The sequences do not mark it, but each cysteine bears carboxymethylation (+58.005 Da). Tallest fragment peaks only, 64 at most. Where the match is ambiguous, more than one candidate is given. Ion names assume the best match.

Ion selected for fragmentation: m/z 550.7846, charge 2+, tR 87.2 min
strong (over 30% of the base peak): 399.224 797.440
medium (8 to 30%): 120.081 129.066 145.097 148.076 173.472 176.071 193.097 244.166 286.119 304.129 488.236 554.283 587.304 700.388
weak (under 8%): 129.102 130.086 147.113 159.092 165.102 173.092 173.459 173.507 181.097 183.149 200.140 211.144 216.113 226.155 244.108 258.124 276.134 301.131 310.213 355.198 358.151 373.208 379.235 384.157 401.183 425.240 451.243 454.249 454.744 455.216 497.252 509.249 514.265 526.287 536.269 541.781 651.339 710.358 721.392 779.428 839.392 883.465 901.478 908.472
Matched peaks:
y1 +K 147.113
y2 +P 244.166
y3 +E 373.208
y4 +D 488.236
y5 +V 587.304
y6 +L 700.388
y7 +P 797.440
y7++ 399.224
b1 +[Formyl]-F 176.071
b2 +Q 304.129
b3 +P 401.183
b4 +L 514.265
y1-H2O 129.102
y1-NH3 130.086
y2-H2O 226.155
y3-H2O 355.198
y7-H2O 779.428
y8-NH3 908.472
y8-H2O++ 454.249
y8-NH3++ 454.744
b2-H2O 286.119
b3-NH3 384.157
b6-H2O 710.358
b7-H2O 839.392
a1 148.076
a2 276.134
precursor-H2O++ 541.781
internal-PL-CO 183.149
internal-PL 211.144
internal-PLV 310.213
internal-PLVD 425.240
internal-PLVDE 554.283
internal-PLVDEP 651.339
Imm-F 120.081
Hits:
- [Formyl]-FQPLVDEPK | 0.85
- something unlisted | 0.15
Modified residues: formylation on the N-terminus
Formula: C51H77N11O16
Monoisotopic mass: 1099.5550 Da
Error: -0.3 ppm
Share of listed intensity explained: 77%
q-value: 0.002
Observed mass: 1099.555 Da

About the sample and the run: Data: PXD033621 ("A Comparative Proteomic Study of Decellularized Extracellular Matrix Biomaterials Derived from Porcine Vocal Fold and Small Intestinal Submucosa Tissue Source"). Sampled organism(s): Sus scrofa. Conditions of this sample: material: vocal fold; treatment: native (not decellularized). The enzyme used for digestion was trypsin. These spectra were measured on Orbitrap Fusion.